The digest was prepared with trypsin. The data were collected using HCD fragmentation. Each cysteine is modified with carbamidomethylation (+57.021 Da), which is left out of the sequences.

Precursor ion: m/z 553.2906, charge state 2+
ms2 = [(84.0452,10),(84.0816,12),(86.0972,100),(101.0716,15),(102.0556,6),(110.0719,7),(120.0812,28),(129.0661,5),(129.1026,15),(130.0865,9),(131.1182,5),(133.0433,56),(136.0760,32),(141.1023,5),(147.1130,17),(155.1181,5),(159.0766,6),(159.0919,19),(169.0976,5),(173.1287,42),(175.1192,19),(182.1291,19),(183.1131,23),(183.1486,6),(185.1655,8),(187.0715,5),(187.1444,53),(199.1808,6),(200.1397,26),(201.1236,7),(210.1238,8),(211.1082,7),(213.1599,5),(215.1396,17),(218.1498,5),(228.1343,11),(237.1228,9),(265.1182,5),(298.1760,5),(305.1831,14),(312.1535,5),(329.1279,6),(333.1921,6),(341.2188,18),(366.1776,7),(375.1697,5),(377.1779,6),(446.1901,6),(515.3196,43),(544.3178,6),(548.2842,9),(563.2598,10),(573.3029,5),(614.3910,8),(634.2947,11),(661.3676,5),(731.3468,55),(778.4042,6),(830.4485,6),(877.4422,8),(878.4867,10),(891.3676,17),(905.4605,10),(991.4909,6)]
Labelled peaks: y1 (147.1130), y2 (333.1921), y4 (548.2842), y5 (661.3676), y7 (877.4422), y8 (991.4909), b2 (228.1343), y1-H2O (129.1026), y1-NH3 (130.0865), b2-H2O (210.1238), b2-NH3 (211.1082), a2 (200.1397), imm(E-H2O) (84.0452), imm(K-NH3) (84.0816), imm(L/I) (86.0972), imm(Q) (101.0716), imm(E) (102.0556), imm(W) (159.0919)
Rank 1: INSEISQWK as its M+1 isotope
Est. probability: 85%
Also possible: TVWYTNPPK [10%]
The evidence is split between these peptides.
Mods: none
Formula: C49H77N13O16
Monoisotopic mass: 1103.5611 Da
Share of listed intensity explained: 31%
Backbone bonds with an ion: 6 of 8
Observed mass: 1104.567 Da (M+1 peak)
Order not shown by the fragments: S3-E4, S6-Q7